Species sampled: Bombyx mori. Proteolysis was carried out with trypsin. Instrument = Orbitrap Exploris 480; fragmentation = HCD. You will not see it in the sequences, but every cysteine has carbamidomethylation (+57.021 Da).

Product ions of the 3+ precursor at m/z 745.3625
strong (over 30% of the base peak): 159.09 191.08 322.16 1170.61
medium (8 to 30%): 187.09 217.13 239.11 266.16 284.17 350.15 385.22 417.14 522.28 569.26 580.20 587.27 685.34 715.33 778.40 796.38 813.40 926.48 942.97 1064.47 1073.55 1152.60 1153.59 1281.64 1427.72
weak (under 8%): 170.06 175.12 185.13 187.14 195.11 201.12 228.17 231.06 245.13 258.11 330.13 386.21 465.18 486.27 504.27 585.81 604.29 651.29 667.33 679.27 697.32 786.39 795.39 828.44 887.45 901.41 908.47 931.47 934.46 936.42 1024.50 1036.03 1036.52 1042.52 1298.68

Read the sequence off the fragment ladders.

From precursor m/z 745.3625 and charge 3+, the neutral mass comes to 2233.066 Da.

From the C-terminus, the y series, with water plus one proton (19.018) as its origin:
y2 284.17: +265.15 = a gap, perhaps H + K
y3 385.22: +101.05 = T
y4 522.28: +137.06 = H
y5 685.34: +163.06 = Y
y6 813.40: +128.06 = Q
y7 926.48: +113.08 = L/I
y8 1073.55: +147.07 = F
y9 1170.61: +97.06 = P
y10 1298.68: +128.07 = Q
y11 1427.72: +129.04 = E
Step from the final y ion to the whole peptide (MH+): 806.35 = a gap of unknown composition

b ions, from the N-terminus, starting at a proton (1.007):
b2 350.15: +349.14 = a gap, perhaps W + Y
b3 465.18: +115.03 = D
b4 580.20: +115.02 = D
b5 679.27: +99.07 = V
b7 936.42: +257.15 = a gap, perhaps E + K, or R + T
b8 1064.47: +128.05 = Q

Joining the ladders at b 679.27 and y 1427.72: 128.09 = K

From these steps alone: {349.14}DDVKEQPFLQYHT{265.15}. L = Leu or Ile.

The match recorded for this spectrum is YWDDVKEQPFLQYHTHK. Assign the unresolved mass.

- YW: calculated 349.143, observed 349.14
- HK: calculated 265.154, observed 265.15
Calculated mass 2233.059 Da; observed 2233.066 Da.

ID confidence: 98%
Fragment annotation:
| m/z | ion |
|---|---|
| 159.09 | imm(W) |
| 217.13 | int PF-CO |
| 228.17 | int VK |
| 231.06 | int DD |
| 239.11 | int HT |
| 245.13 | int PF |
| 258.11 | int EQ |
| 266.16 | y2-H2O |
| 284.17 | y2 |
| 322.16 | a2 |
| 330.13 | int DDV |
| 350.15 | b2 |
| 385.22 | y3 |
| 417.14 | int WDD |
| 465.18 | b3 |
| 486.27 | int QPFL |
| 504.27 | y4-H2O |
| 522.28 | y4 |
| 580.20 | b4 |
| 585.81 | y9²⁺ |
| 667.33 | y5-H2O |
| 679.27 | b5 |
| 685.34 | y5 |
| 778.40 | y12²⁺ |
| 786.39 | int PFLQYH |
| 795.39 | y6-H2O |
| 796.38 | y6-NH3 |
| 813.40 | y6 |
| 908.47 | y7-H2O |
| 926.48 | y7 |
| 934.46 | y15-NH3²⁺ |
| 936.42 | b7 |
| 942.97 | y15²⁺ |
| 1064.47 | b8 |
| 1073.55 | y8 |
| 1152.60 | y9-H2O |
| 1153.59 | y9-NH3 |
| 1170.61 | y9 |
| 1281.64 | y10-NH3 |
| 1298.68 | y10 |
| 1427.72 | y11 |